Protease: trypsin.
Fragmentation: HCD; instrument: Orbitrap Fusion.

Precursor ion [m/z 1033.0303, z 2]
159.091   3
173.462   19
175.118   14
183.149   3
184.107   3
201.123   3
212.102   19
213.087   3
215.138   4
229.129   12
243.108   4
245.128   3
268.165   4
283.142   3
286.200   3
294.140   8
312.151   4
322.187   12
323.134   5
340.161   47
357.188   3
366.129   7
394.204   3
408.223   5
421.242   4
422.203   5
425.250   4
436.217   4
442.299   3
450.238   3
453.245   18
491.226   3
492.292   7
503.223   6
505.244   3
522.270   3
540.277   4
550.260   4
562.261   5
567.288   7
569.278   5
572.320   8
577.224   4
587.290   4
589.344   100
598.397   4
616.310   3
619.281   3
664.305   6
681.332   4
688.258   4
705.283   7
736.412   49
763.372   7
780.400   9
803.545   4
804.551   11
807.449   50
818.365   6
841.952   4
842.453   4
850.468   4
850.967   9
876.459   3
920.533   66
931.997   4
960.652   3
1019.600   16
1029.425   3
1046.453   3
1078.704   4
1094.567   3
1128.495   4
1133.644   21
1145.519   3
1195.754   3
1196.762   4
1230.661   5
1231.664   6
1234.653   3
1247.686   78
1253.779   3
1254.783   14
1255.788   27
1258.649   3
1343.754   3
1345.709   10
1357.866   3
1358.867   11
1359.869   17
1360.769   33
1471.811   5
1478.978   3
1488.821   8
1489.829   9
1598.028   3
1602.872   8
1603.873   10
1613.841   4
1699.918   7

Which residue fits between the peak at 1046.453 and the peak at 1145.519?
Observed 99.066, residue mass 99.068, matched to valine (V).

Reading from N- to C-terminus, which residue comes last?
Arginine, i.e. R.

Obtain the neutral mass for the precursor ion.
It is 2064.046 Da, since (m/z − 1.00728) × 2 gives that value.

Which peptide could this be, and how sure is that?
SDYPNQINNVLAFPGIFR (0.99)

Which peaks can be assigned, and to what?
175.12 -> y1 | 322.19 -> y2 | 492.29 -> y4 | 589.34 -> y5 | 736.41 -> y6 | 807.45 -> y7 | 920.53 -> y8 | 1019.60 -> y9 | 1133.64 -> y10 | 1247.69 -> y11 | 1360.77 -> y12 | 1488.82 -> y13 | 1602.87 -> y14 | 1699.92 -> y15 | 850.47 -> y15++ | 932.00 -> y16++ | 366.13 -> b3 | 577.22 -> b5 | 705.28 -> b6 | 818.37 -> b7 | 1046.45 -> b9 | 1145.52 -> b10 | 572.32 -> y5-NH3 | 1230.66 -> y11-NH3 | 1343.75 -> y12-NH3 | 1471.81 -> y13-NH3 | 841.95 -> y15-NH3++ | 688.26 -> b6-NH3 | 1029.43 -> b9-NH3 | 1128.50 -> b10-NH3 | 184.11 -> int PN-CO | 212.10 -> int PN | 243.11 -> int NQ | 245.13 -> int FP | 268.17 -> int PGI | 340.16 -> int PNQ | 453.25 -> int PNQI | 503.22 -> int YPNQ | 567.29 -> int PNQIN | 681.33 -> int PNQINN | 842.45 -> y15-NH3++ 13C | 1231.66 -> y11-NH3 13C | 1489.83 -> y13 13C | 1603.87 -> y14 13C

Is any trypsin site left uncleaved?
There are none.